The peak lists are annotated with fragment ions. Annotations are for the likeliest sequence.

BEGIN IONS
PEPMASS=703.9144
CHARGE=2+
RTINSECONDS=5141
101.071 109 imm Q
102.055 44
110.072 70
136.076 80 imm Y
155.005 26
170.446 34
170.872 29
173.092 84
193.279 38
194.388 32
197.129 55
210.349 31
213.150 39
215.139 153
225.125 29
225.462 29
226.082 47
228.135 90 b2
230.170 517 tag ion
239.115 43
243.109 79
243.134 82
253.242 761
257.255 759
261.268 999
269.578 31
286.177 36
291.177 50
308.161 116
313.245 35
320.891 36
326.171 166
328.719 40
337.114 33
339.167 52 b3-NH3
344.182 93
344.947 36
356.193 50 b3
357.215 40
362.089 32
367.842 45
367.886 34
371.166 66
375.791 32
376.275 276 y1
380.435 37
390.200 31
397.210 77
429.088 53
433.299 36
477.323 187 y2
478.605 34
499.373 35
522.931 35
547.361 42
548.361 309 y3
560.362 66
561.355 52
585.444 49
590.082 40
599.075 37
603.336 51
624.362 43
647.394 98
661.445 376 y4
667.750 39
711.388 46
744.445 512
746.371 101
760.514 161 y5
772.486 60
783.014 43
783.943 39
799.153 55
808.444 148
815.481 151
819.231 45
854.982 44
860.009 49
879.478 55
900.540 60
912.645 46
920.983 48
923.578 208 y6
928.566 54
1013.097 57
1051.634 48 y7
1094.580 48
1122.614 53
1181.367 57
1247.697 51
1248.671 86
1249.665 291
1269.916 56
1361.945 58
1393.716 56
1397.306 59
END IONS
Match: INQQYVIATK(tmt)
ID confidence: secure
Intensity explained: 24%
Bond coverage: 8 of 9
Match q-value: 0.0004
Measured neutral mass: 1405.814 Da

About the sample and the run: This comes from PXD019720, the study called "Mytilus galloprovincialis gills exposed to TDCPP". The sample originates from Mytilus galloprovincialis. Conditions of this sample: run type: fraction series; material: gills; mixed conditions: control, solvent control (acetone) and TDCPP 10 µg/L at 7 and 28 days; extract: high pH reversed-phase peptide fraction; fraction: fraction 4. Digestion protease: trypsin. Spectra from LTQ Orbitrap Elite.